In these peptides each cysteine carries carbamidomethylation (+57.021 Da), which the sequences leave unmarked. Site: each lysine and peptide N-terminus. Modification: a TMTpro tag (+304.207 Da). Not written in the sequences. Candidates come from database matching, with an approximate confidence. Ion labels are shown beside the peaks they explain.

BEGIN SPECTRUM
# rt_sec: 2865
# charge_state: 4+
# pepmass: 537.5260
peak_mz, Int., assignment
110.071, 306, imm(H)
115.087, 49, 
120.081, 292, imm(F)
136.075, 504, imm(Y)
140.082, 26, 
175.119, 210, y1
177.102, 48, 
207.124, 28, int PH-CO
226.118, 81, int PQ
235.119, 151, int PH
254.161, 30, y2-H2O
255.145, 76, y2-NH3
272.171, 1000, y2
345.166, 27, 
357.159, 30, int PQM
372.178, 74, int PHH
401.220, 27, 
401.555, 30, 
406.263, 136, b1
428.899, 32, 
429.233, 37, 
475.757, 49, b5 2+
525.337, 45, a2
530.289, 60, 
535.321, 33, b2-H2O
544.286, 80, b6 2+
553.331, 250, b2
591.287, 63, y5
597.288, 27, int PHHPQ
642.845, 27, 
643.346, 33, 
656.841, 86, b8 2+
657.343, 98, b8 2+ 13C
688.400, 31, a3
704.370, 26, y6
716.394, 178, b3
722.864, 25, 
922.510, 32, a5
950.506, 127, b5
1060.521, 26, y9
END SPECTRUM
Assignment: TFYPHHPQMLGFDPR, 0.99
Modified residues: only the fixed ones
Chemical formula: C94[13C]7H144N24[15N]2O24S
Monoisotopic mass: 2146.0743 Da
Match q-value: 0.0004
Protein: Protein PRRC2B (PRRC2B, Q5JSZ5)
Residues: 659-673
Measured neutral mass: 2146.075 Da
Stretches of unproven order: P4-H5, P7-Q8, G11-D13

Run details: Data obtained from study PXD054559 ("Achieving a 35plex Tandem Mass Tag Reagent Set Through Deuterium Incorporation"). Sample origin: Homo sapiens. The sample: material: cells. Digest: trypsin. These are HCD spectra.